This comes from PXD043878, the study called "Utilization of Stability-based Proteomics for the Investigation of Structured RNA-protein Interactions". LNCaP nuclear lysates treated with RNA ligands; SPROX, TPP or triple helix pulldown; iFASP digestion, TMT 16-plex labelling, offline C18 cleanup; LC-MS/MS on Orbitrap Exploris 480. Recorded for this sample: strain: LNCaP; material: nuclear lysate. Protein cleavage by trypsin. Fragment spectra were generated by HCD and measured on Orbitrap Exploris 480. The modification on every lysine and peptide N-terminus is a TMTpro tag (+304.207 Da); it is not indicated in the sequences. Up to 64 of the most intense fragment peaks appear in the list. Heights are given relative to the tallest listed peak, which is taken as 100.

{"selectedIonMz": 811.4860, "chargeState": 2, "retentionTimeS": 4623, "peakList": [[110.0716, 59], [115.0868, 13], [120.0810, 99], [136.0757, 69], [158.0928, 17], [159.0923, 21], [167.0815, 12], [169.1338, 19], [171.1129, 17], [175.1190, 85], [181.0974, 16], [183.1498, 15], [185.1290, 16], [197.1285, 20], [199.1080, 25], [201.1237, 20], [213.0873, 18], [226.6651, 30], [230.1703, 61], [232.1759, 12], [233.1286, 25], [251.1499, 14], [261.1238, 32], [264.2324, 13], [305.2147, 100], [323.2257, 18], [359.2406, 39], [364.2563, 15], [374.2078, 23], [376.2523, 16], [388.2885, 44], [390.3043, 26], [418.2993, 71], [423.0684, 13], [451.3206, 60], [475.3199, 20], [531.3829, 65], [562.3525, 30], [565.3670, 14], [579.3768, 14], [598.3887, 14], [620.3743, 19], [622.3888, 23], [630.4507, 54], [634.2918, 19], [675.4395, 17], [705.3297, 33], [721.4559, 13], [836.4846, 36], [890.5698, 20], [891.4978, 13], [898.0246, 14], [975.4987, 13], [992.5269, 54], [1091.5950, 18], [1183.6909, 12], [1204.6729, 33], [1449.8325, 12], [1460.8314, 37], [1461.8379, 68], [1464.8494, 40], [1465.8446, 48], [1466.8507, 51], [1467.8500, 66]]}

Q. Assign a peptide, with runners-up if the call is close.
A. {"LLVPYLMEAIR": "99%"}

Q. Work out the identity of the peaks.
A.
whole tag: 305.2147
y1: 175.1190
b1: 418.2993
immonium Y: 136.0757
b2: 531.3829
y8: 992.5269
b3: 630.4507
y3: 359.2406
y10: 1204.6729
int(PYLMEA): 705.3297
a1: 390.3043
int(PYL): 374.2078
b5: 890.5698
int(PYLME): 634.2918
y9: 1091.5950
y1-NH3: 158.0928
y8-NH3: 975.4987

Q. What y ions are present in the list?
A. y1, y3, y8, y9 and y10.

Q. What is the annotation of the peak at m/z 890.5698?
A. m/z 890.5698 is identified as b5, representing the first 5 residues (LLVPY), charge 1+.

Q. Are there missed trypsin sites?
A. None present.

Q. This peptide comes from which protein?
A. Hydroxyacyl-coenzyme A dehydrogenase, mitochondrial (HADH, Q16836), residues 222 to 232.